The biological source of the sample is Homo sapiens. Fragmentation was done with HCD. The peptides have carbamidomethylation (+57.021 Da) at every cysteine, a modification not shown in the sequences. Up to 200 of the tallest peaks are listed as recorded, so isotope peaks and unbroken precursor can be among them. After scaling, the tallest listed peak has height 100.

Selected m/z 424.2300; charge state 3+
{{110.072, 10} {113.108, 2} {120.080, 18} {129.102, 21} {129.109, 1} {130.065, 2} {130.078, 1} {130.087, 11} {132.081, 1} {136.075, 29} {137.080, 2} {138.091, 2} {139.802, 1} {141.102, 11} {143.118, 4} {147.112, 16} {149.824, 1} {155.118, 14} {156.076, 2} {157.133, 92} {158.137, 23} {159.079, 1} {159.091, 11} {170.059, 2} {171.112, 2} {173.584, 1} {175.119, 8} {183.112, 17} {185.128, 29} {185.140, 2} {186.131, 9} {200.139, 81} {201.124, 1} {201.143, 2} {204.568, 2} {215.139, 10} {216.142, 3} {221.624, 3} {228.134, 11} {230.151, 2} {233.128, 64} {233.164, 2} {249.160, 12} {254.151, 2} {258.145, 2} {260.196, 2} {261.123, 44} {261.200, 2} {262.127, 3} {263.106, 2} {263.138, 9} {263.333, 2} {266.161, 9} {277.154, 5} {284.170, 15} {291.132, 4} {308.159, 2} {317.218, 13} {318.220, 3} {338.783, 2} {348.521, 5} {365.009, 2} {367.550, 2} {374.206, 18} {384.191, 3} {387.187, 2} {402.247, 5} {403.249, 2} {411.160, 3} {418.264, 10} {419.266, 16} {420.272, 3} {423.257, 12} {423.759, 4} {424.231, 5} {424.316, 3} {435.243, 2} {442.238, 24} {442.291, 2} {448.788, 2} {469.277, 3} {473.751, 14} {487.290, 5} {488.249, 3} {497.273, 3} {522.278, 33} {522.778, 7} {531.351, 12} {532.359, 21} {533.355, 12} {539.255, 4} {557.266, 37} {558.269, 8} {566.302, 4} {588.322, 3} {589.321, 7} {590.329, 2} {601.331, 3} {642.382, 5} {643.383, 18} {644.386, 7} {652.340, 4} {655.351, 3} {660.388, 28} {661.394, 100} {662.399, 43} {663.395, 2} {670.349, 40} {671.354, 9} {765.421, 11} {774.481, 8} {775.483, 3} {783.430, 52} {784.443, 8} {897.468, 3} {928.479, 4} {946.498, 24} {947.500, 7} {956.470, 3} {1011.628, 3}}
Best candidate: NLPYLIDGTHK (very high)
Elemental formula: C58H91N15O17
Theoretical neutral mass: 1269.6717 Da
Explained intensity: 39%
Species: Homo sapiens
Measured neutral mass: 1269.668 Da
Assignments:
y1	147.112
y2	284.170
y4	442.238
y4^2	221.624
y5	557.266
y6	670.349
y7	783.430
y8	946.498
y8^2	473.751
y9^2	522.278
y9^3	348.521
b2	228.134
b4	488.249
b5	601.331
y1-18	129.102
y1-17	130.087
y2-18	266.161
y5-18	539.255
y6-18	652.340
y7-18	765.421
y8-18	928.479
b3-17	308.159
a2	200.139
p^3	424.231
int LPY	374.206
int IDGT	387.187
int DGTH	411.160
int LPYL	487.290
immonium H	110.072
immonium Y	136.075
immonium Y 13C	137.080
a2 13C	201.143
y9^2 13C	522.778
y5 13C	558.269
y6 13C	671.354
y8 13C	947.500